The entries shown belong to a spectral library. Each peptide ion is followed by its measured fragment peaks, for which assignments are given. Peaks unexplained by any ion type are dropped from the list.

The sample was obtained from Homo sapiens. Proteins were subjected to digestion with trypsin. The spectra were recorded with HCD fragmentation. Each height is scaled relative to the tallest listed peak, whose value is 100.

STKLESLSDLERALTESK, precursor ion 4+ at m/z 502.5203
147.1129,10 [y1+] / 161.0924,5 [a2+] /
173.1285,10 [int SL-CO] / 175.0712,2 [int SD-CO] /
189.0878,4 [b2+] / 201.1235,6 [int SL] /
203.0665,5 [int SD] / 215.1385,2 [int LT] /
216.1338,8 [y2-H2O+] / 230.1497,2 [int TK] /
231.0976,1 [int TE] / 234.1449,46 [y2+] /
243.1343,4 [int LE] / 314.6708,1 [b6-H2O++] /
343.2336,2 [int TKL] / 345.1778,6 [y3-H2O+] /
363.1870,4 [y3+] / 402.7307,3 [y7++] /
412.2576,8 [b4-H2O+] / 430.2669,9 [b4+] /
458.2621,8 [int KLES] / 464.2365,12 [y4+] /
467.2523,9 [y8++] / 523.7951,30 [y9++] /
531.3152,2 [a5+] / 541.2971,2 [b5-H2O+] /
559.3074,8 [b5+] / 581.3091,31 [y10++] /
615.8230,11 [y11-H2O++] / 618.3431,2 [a6+] /
624.8256,100 [y11++] / 628.3290,23 [b6-H2O+] /
640.6830,1 [y17+++] / 646.3414,38 [b6+] /
681.3673,9 [y12++] / 681.8740,9 [y12++ iso1] /
724.8869,7 [y13++] / 725.3823,7 [y13++ iso1] /
741.4158,2 [b7-H2O+] / 759.4185,6 [b7+] /
789.4043,2 [y14++] / 804.4540,2 [y7+] /
845.9479,5 [y15++] / 916.4820,3 [y8-NH3+] /
933.4941,4 [y8+] / 1046.5859,2 [y9+] /
1248.6449,2 [y11+]
Probability correct: 99%

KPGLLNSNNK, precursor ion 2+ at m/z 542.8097
84.0813,100 [imm(K-NH3)] / 86.0971,8 [imm(L/I)] /
87.0559,8 [imm(N)] / 101.1078,10 [a1+] /
129.1024,59 [y1-H2O+] / 130.0865,10 [y1-NH3+] /
147.1131,12 [y1+] / 209.1293,6 [b2-NH3+] /
226.1550,11 [b2+] / 244.1299,3 [y2-NH3+] /
261.1556,3 [y2+] / 268.1660,13 [int PGL] /
375.2000,2 [y3+] / 381.2492,2 [int PGLL] /
396.2599,6 [b4+] / 462.2302,6 [y4+] /
478.7608,29 [y9++] / 495.2959,2 [int PGLLN] /
509.3419,5 [b5+] / 533.8019,17 [p-H2O++] /
534.2998,33 [p-NH3++] / 576.2745,9 [y5+] /
605.3777,2 [b6-H2O+] / 623.3895,3 [b6+] /
689.3600,13 [y6+] / 710.4152,2 [b7+] /
824.4598,6 [b8+] / 859.4621,19 [y8+] /
921.4771,2 [b9-NH3+] / 938.4954,4 [b9+] /
939.4934,13 [y9-NH3+] / 956.5198,33 [y9+]
Probability correct: 99%

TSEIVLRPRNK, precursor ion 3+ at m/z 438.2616
102.0553,9 [imm(E)] / 129.1024,25 [y1-H2O+] /
130.0865,8 [y1-NH3+] / 147.1129,12 [y1+] /
161.0921,43 [a2+] / 171.0763,11 [b2-H2O+] /
185.1654,4 [int IV-CO] / 189.0869,27 [b2+] /
199.0711,2 [int SE-H2O] / 213.1598,3 [int IV] /
215.1392,5 [int EI-CO] / 217.0822,6 [int SE] /
243.1345,3 [int EI] / 300.1206,6 [b3-H2O+] /
318.1305,2 [b3+] / 330.1662,3 [int SEI] /
392.2512,3 [y6++] / 432.2573,2 [p-H2O+++] /
433.2724,4 [y7-NH3++] / 441.7847,26 [y7++] /
498.3271,52 [y8++] / 514.3094,8 [y4+] /
553.8432,11 [y9-H2O++] / 554.3410,15 [y9-NH3++] /
562.8491,94 [y9++] / 597.3610,12 [y10-H2O++] /
597.8571,14 [y10-NH3++] / 606.3647,100 [y10++] /
653.3835,3 [y5-NH3+] / 766.4666,7 [y6-NH3+] /
865.5336,6 [y7-NH3+]
Probability correct: 99%

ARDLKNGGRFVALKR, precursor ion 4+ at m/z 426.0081
120.0818,9 [imm(F)] / 175.1197,20 [y1+] /
200.1406,2 [y3-NH3++] / 211.1200,5 [b2-NH3+] /
228.1460,1 [b2+] / 242.1885,2 [int LK] /
292.6815,1 [b5++] / 303.2155,6 [y2+] /
326.1453,2 [b3-NH3+] / 341.1891,7 [b6-NH3++] /
343.1740,67 [b3+] / 349.7014,7 [b6++] /
373.2261,2 [y10+++] / 405.5693,2 [b11+++] /
415.9249,7 [y11+++] / 416.3039,3 [y3+] /
421.7528,39 [p-NH3++++] / 422.0032,22 [p-NH3++++ iso1] /
428.2634,12 [a4+] / 453.6194,18 [y12+++] /
456.2600,24 [b4+] / 473.8047,3 [y8++] /
487.3377,6 [y4+] / 493.8044,2 [y9-NH3++] /
502.3143,50 [y9++] / 550.8256,19 [y10-NH3++] /
559.3362,100 [y10++] / 584.3532,13 [b5+] /
614.8740,2 [y11-NH3++] / 623.3834,7 [y11++] /
623.8874,8 [y11++ iso1] / 643.3631,3 [b12++] /
699.9069,2 [b13++] / 733.4759,2 [y6+]
Probability correct: 99%

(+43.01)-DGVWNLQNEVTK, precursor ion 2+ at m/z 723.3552
101.0713,24 [imm(Q)] / 102.0554,11 [imm(E)] /
129.1022,98 [y1-H2O+] / 130.0863,40 [y1-NH3+] /
147.1130,64 [y1+] / 157.0974,8 [int GV] /
159.0401,9 [b1+] / 159.0918,63 [imm(W)] /
173.1288,11 [int VT-CO] / 201.1235,10 [int VT] /
216.0616,65 [b2+] / 242.1500,10 [int LQ] /
243.1102,9 [int QN] / 248.1612,30 [y2+] /
287.1356,57 [a3+] / 297.1204,11 [b3-H2O+] /
301.1296,27 [int WN] / 315.1300,79 [b3+] /
347.2291,17 [y3+] / 476.2702,9 [y4+] /
501.2109,19 [b4+] / 590.3160,44 [y5+] /
718.3713,61 [y6+] / 728.3423,11 [b6+] /
814.4286,8 [y7-NH3+] / 831.4567,64 [y7+] /
927.4855,7 [y8-H2O+] / 928.4679,27 [y8-NH3+] /
945.4999,90 [y8+] / 1114.5525,32 [y9-NH3+] /
1131.5820,100 [y9+]
Probability correct: 99%